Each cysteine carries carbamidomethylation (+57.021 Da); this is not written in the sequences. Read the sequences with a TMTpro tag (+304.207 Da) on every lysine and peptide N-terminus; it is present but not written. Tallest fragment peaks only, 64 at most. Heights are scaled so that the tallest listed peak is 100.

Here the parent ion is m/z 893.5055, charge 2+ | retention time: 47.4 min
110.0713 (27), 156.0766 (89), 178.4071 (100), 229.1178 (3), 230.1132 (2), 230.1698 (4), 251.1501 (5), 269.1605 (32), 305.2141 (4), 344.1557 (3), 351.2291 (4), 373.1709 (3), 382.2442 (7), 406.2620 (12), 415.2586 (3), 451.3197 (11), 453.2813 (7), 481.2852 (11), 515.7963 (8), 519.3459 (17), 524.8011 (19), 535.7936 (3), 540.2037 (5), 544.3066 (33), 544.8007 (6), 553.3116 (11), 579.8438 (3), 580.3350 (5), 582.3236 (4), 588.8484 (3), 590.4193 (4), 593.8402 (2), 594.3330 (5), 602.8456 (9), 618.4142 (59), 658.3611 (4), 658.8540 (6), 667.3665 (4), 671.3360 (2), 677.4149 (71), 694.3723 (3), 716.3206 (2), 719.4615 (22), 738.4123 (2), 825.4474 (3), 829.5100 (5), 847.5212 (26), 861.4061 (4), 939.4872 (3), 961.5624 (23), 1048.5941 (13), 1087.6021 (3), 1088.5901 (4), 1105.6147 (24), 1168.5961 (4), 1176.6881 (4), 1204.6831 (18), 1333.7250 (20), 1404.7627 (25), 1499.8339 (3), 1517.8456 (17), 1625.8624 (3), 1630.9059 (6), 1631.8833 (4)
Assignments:
156.0766: y1
269.1605: y2
382.2442: y3
453.2813: y4
582.3236: y5
738.4123: y7
825.4474: y8
939.4872: y9
1168.5961: y11
406.2620: b1
519.3459: b2
618.4142: b3
719.4615: b4
847.5212: b5
961.5624: b6
1048.5941: b7
1105.6147: b8
1204.6831: b9
1333.7250: b10
1404.7627: b11
1517.8456: b12
251.1501: y2-18
829.5100: b5-18
1087.6021: b8-18
1088.5901: b8-17
1499.8339: b12-18
590.4193: a3
1176.6881: a9
229.1178: VE internal
230.1132: TQ internal
344.1557: TQN internal
373.1709: SGVE internal
110.0713: imm(H)
305.2141: tag ion
Rank 1: TLVTQNSGVEALIH, probability 0.99
Modifications: only the fixed ones; Chemical formula: C72[13C]7H133N19[15N]2O25; Calculated monoisotopic mass: 1784.9957 Da; Precursor error: +0.4 ppm; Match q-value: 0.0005; Protein's organism: Homo sapiens; Peptide ends: one end was not made by the enzyme

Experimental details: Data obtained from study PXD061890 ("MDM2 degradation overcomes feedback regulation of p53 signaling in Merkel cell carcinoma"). The sample was prepared from Homo sapiens. Proteolysis: trypsin. For these measurements the instrument was Orbitrap Fusion Lumos and fragmentation was done by HCD.